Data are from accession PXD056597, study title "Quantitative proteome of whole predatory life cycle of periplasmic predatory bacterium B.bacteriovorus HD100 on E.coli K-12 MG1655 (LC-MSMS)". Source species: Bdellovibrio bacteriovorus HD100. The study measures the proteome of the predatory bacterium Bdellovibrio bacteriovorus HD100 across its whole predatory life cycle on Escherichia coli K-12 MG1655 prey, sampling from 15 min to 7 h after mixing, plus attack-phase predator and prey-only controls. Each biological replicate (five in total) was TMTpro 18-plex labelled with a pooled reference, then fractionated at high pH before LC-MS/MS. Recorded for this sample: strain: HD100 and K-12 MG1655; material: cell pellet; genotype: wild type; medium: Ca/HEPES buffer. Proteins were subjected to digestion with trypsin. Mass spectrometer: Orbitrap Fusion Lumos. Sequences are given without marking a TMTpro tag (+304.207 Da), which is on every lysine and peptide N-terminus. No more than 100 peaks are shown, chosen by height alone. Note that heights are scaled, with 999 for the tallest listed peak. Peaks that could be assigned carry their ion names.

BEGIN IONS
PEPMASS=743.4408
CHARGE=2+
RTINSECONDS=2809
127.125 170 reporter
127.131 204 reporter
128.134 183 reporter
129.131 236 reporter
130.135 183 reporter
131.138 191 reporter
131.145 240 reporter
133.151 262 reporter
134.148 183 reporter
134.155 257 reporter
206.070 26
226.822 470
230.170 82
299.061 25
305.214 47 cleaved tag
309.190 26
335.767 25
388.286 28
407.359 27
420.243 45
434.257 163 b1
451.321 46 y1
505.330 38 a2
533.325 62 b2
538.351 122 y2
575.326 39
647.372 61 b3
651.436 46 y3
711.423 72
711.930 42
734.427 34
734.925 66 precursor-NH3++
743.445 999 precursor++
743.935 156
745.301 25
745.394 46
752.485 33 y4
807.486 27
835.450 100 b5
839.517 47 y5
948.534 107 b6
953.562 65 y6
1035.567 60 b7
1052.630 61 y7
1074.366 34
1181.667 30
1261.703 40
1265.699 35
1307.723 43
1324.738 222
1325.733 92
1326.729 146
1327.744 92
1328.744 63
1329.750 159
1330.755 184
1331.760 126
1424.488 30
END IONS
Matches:
1. EVNSTISK (confidence 99%)
Theoretical neutral mass: 1484.8696 Da | Explained intensity: 63% | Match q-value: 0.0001 | Neutral mass: 1484.867 Da